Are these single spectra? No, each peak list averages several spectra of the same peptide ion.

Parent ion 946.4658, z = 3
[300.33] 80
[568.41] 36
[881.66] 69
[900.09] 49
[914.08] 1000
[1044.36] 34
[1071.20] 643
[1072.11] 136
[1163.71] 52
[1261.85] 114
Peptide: LWVSVITNGTQNNNEKEETLRS(+79.97)PK, 0.40; alternatively LWVSVITNGT(+79.97)QNNNEKEETLRSPK, 0.10; alternatively LWVSVITNGTQNNNEKEET(+79.97)LRSPK, 0.05
These differ only in where the modification sits.
Interpreted peaks (first sequence): 300.33 -> b2+; 568.41 -> b5-NH3+; 900.09 -> b16++; 914.08 -> prec-H3PO4+++

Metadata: Taxonomy: Plasmodium falciparum. Fragmentation by CID. Fragments were measured at unit resolution, so match them within 0.5 m/z.